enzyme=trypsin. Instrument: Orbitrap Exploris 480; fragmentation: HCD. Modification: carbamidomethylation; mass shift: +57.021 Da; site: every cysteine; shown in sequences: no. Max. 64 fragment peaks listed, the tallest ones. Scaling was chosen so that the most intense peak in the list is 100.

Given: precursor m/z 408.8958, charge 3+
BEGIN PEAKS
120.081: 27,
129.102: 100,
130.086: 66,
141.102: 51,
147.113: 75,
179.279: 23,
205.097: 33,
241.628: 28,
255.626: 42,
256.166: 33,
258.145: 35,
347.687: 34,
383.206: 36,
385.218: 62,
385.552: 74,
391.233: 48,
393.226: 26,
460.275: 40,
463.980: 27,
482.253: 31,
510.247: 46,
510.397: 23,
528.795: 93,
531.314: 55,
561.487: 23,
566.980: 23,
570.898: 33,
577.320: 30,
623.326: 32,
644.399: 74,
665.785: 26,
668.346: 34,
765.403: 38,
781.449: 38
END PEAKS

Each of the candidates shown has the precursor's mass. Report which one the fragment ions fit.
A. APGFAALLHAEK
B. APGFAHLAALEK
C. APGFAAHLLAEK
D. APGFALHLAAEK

B, that is, APGFAHLAALEK.

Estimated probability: 99%
Marked peaks: 129.10: y1-H2O+; 528.80: y10++; 147.11: y1+; 385.55: y11+++ M+1; 644.40: y6+; 130.09: y1-NH3+; 385.22: y11+++; 531.31: y5+; 141.10: a2+; 391.23: y7++; 510.25: internal PGFAH; 460.28: y4+; 781.45: y7+; 765.40: b8+; 383.21: b8++; 258.15: y2-H2O+; 347.69: b7++; 205.10: internal GF; 256.17: internal LAA; 623.33: internal PGFAHL; 577.32: y11++; 120.08: imm(F); 393.23: internal AHLA